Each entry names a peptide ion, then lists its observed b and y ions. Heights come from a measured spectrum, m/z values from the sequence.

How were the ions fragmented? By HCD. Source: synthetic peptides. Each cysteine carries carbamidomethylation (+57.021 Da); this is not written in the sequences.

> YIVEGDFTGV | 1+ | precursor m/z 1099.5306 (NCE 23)
276.155;6 [y3]
277.155;11 [b2]
376.223;14 [b3]
423.224;7 [y4]
505.266;18 [b4]
538.251;4 [y5]
562.287;9 [b5]
595.272;27 [y6]
677.314;55 [b6]
724.315;70 [y7]
823.383;63 [y8]
824.383;73 [b7]
925.430;100 [b8]
936.467;2 [y9]
982.452;34 [b9]

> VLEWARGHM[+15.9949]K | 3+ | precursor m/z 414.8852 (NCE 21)
147.113;1 [y1]
213.160;12 [b2]
294.148;1 [y2]
342.202;1 [b3]
358.187;1 [y6^2]
451.227;11 [y7^2]
475.254;1 [b8^2]
515.748;100 [y8^2]
572.290;77 [y9^2]
901.446;1 [y7]

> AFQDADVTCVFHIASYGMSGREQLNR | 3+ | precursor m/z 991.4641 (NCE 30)
175.119;22 [y1]
219.113;39 [b2]
347.171;22 [b3]
462.198;31 [b4]
480.254;2 [y8^2]
530.305;9 [y4]
533.235;8 [b5]
574.285;4 [y10^2]
648.262;27 [b6]
655.817;4 [y11^2]
659.347;3 [y5]
699.333;17 [y12^2]
734.852;36 [y13^2]
747.331;12 [b7]
791.394;21 [y14^2]
848.378;3 [b8]
859.923;34 [y15^2]
913.414;100 [b16^2]
933.457;49 [y16^2]
982.992;32 [y17^2]
1063.007;44 [y18^2]
1113.531;96 [y19^2]
1220.578;43 [y21^2]
1256.097;25 [y22^2]
1313.610;32 [y23^2]
1377.640;3 [y24^2]

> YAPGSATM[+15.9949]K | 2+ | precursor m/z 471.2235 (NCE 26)
147.113;2 [y1]
235.108;10 [b2]
294.148;1 [y2]
354.173;100 [y7^2]
389.692;2 [y8^2]
395.196;1 [y3]
466.233;1 [y4]
553.265;2 [y5]
610.286;6 [y6]
707.339;30 [y7]
778.376;1 [y8]